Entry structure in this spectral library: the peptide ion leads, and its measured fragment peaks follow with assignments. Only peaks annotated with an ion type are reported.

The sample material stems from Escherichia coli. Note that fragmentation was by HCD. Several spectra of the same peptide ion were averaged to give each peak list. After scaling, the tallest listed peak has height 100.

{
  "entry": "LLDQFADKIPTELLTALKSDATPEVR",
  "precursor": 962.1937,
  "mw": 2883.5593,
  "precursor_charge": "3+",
  "MZ": [199.182, 227.177, 274.189, 672.368, 686.357, 787.398, 856.425, 874.435, 921.011, 977.543, 1002.528, 1041.593, 1044.578, 1099.120, 1115.614, 1186.651, 1187.642, 1287.695, 1841.005],
  "intensity": [21, 18, 47, 38, 21, 26, 29, 100, 54, 21, 67, 19, 45, 20, 40, 25, 26, 30, 20],
  "label": ["a2", "b2", "y2", "y6", "b12^2+", "y7", "y8-H2O", "y8", "y17^2+", "y18^2+", "y9", "y19^2+", "b9", "y20^2+", "y10", "y11", "y11 M+1", "y12", "y17"]
}
Reliability: 99%

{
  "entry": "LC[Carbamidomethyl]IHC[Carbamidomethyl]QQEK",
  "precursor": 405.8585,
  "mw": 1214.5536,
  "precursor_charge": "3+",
  "MZ": [84.045, 84.081, 86.097, 101.071, 102.055, 110.071, 129.102, 130.086, 133.043, 147.113, 223.155, 246.127, 251.150, 258.144, 274.122, 276.155, 289.095, 298.096, 386.204, 387.187, 404.213, 415.184, 417.155, 426.155, 471.726, 514.261, 515.248, 532.273, 543.228, 551.741, 554.211, 675.276, 692.302, 829.361],
  "intensity": [12, 34, 100, 5, 8, 47, 44, 22, 12, 23, 4, 43, 11, 9, 7, 5, 6, 10, 4, 7, 3, 37, 4, 3, 6, 3, 6, 4, 8, 12, 5, 4, 24, 17],
  "label": ["Imm-E-H2O", "Imm-K-NH3", "Imm-L/I", "Imm-Q", "Imm-E", "Imm-H", "y1-H2O", "y1-NH3", "Imm-C(cam)", "y1", "internal-IH-CO", "a2", "internal-IH", "y2-H2O", "b2", "y2", "internal-C[Carbamidomethyl]Q", "internal-HC[Carbamidomethyl]", "y3-H2O", "y3-NH3", "y3", "y6^2+", "internal-C[Carbamidomethyl]QQ", "internal-HC[Carbamidomethyl]Q", "y7^2+", "y4-H2O", "y4-NH3", "y4", "y8-NH3^2+", "y8^2+", "internal-HC[Carbamidomethyl]QQ", "y5-NH3", "y5", "y6"]
}
Reliability: 99%

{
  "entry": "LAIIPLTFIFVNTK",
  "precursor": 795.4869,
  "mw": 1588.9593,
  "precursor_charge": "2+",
  "MZ": [120.081, 129.102, 130.086, 147.113, 157.134, 185.128, 197.128, 199.180, 215.139, 216.098, 227.175, 294.182, 298.212, 312.192, 383.301, 411.296, 459.260, 461.272, 590.339, 608.339, 719.409, 721.418, 868.486, 969.538, 1162.650, 1179.676],
  "intensity": [48, 21, 6, 12, 15, 70, 8, 18, 9, 6, 9, 6, 100, 9, 9, 5, 9, 9, 8, 19, 11, 8, 8, 14, 7, 57],
  "label": ["Imm-F", "y1-H2O", "y1-NH3", "y1", "a2", "b2", "internal-LT-H2O", "internal-II-CO", "internal-LT", "internal-NT", "internal-II", "internal-PLT-H2O", "b3", "internal-PLT", "a4", "b4", "internal-PLTF", "y4", "y10^2+", "y5", "internal-PLTFIF", "y6", "y7", "y8", "y10-NH3", "y10"]
}
Reliability: 99%